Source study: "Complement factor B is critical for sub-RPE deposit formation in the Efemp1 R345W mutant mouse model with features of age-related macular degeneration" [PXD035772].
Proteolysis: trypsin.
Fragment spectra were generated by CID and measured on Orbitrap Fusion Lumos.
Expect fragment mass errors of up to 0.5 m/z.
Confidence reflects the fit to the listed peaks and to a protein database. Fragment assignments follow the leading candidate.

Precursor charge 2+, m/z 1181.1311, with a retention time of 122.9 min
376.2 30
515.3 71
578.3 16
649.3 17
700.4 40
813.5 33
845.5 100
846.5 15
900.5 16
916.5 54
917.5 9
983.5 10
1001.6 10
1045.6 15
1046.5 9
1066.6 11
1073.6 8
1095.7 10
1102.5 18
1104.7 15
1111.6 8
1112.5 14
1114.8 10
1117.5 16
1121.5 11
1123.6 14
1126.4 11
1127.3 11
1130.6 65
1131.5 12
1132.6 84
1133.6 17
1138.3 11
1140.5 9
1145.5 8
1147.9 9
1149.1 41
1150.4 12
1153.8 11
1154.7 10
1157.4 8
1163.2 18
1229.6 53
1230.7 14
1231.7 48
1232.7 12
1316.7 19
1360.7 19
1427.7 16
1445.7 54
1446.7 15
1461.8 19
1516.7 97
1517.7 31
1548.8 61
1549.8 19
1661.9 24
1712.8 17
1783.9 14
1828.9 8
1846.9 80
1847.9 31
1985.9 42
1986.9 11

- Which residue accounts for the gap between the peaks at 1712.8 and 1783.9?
  For a gap of 71.1, the match is alanine (A), with residue mass 71.0.

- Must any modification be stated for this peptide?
  Yep: a TMT 6/10/11-plex tag on the N-terminus and a TMT 6/10/11-plex tag on K19.

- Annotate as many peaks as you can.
  y1 at 376.2 | y3 at 578.3 | y4 at 649.3 | y6 at 845.5 | y7 at 916.5 | y8 at 1045.6 | y9 at 1132.6 | y10 at 1231.7 | y11 at 1360.7 | y12 at 1461.8 | y13 at 1548.8 | y14 at 1661.9 | y16 at 1846.9 | b3 at 515.3 | b5 at 700.4 | b6 at 813.5 | b7 at 900.5 | b8 at 1001.6 | b9 at 1130.6 | b10 at 1229.6 | b11 at 1316.7 | b12 at 1445.7 | b13 at 1516.7 | b15 at 1712.8 | b16 at 1783.9 | b18 at 1985.9 | y16-H2O at 1828.9 | b8-H2O at 983.5 | b12-H2O at 1427.7 | y6 isotope at 846.5 | y7 isotope at 917.5 | y8 isotope at 1046.5 | b9 isotope at 1131.5 | y9 isotope at 1133.6 | b10 isotope at 1230.7 | y10 isotope at 1232.7 | b12 isotope at 1446.7 | b13 isotope at 1517.7 | y13 isotope at 1549.8 | y16 isotope at 1847.9 | b18 isotope at 1986.9

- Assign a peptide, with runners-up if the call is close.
  [TMT6plex]-VADGQISTEVSEAPVASDK[TMT6plex]
Reliability: 99%

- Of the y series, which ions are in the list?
  y1, y3, y4, y6, y7, y8, y9, y10, y11, y12, y13, y14 and y16.